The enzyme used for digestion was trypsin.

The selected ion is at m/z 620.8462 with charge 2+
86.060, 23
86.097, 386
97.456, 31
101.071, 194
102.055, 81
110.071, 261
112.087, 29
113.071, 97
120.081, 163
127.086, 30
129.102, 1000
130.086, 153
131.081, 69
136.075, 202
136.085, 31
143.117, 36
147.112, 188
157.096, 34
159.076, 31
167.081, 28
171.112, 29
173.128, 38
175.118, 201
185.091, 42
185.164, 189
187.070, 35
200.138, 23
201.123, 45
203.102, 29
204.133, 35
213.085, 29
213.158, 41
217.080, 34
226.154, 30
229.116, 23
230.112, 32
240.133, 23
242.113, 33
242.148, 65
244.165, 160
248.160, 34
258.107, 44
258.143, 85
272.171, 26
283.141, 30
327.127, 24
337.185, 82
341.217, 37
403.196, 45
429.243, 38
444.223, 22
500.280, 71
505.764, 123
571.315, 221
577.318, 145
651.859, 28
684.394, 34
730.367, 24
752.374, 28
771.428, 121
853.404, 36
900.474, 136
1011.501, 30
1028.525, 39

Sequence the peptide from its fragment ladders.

Precursor record: m/z 620.8462 | charge 2+ | neutral mass 1239.678 Da.

Beginning at water plus a proton (19.018), read the y ions from the C-terminus:
y1 147.112: +128.094 = K
y2 244.165: +97.053 = P
y4 429.243: +185.078 = a gap, perhaps A + N, or G + Q
y5 500.280: +71.037 = A
y6 571.315: +71.035 = A
y7 684.394: +113.079 = L/I
y8 771.428: +87.034 = S
y9 900.474: +129.046 = E
y10 1028.525: +128.051 = Q
MH+ - last y ion: 212.16 = a gap, perhaps L/I + V

From a start of one proton (1.007), the b ions read from the N-terminal end:
b2 213.158: +212.151 = a gap, perhaps L/I + V
b3 341.217: +128.059 = Q

Putting the steps together: <gap 212.151>QESLAA<gap 185.078>PK. This is not a full sequence. Any L could be I.

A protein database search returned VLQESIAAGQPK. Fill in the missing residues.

VL weighs 212.152, for the gap of 212.151.
GQ weighs 185.080, for the gap of 185.078.
Peptide mass: 1239.682 Da (calculated).

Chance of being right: 99%
Assigned peaks: 129.102: y1-H2O | 86.097: imm. L/I | 571.315: y6 | 101.071: imm. Q | 185.164: a2 | 147.112: y1 | 244.165: y2 | 130.086: y1-NH3 | 900.474: y9 | 505.764: y10-H2O 2+ | 771.428: y8 | 102.055: imm. E | 500.280: y5 | 213.158: b2 | 1028.525: y10 | 429.243: y4 | 341.217: b3 | 684.394: y7 | 1011.501: y10-NH3 | 226.154: y2-H2O